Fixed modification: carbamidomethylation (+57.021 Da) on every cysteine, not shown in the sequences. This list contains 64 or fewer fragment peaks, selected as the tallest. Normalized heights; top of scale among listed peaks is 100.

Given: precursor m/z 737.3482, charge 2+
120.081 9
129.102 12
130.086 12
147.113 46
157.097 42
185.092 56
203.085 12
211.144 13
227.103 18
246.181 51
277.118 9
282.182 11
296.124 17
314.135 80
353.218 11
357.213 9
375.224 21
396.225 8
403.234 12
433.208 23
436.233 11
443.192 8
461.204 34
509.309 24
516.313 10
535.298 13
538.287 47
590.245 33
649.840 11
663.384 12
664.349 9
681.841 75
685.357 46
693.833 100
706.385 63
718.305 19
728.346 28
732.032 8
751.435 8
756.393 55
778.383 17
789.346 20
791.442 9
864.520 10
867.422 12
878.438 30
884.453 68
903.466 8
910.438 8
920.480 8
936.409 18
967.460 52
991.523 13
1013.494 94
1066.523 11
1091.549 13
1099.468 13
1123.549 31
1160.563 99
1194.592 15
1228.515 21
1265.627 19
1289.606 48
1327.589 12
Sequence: SPEFEQAFYEVK
Assignment confidence: firm, 99%
Could also be: nothing close
Mods: none | Elemental formula: C69H96N14O22 | Calculated monoisotopic mass: 1472.6824 Da | Precursor mass error: -0.3 ppm | Intensity explained: 68% | Cleavages seen: 11 of 11 | Measured neutral mass: 1472.682 Da
Assigned peaks:
Imm-F	120.081
y1-H2O	129.102
y1-NH3	130.086
y1	147.113
a2	157.097
b2	185.092
PE internal	227.103
y2	246.181
EF internal	277.118
b3-H2O	296.124
b3	314.135
y3-H2O	357.213
y3	375.224
a4	433.208
b4-H2O	443.192
b4	461.204
y4	538.287
b5	590.245
y5	685.357
y11++	693.833
b6	718.305
prec-H2O++	728.346
y6	756.393
b7	789.346
y7-NH3	867.422
y7	884.453
b8	936.409
y8	1013.494
b9	1099.468
y9	1160.563
b10	1228.515
y10	1289.606
b11	1327.589

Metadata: The sample was taken from Homo sapiens. The technique used to fragment the peptides was HCD.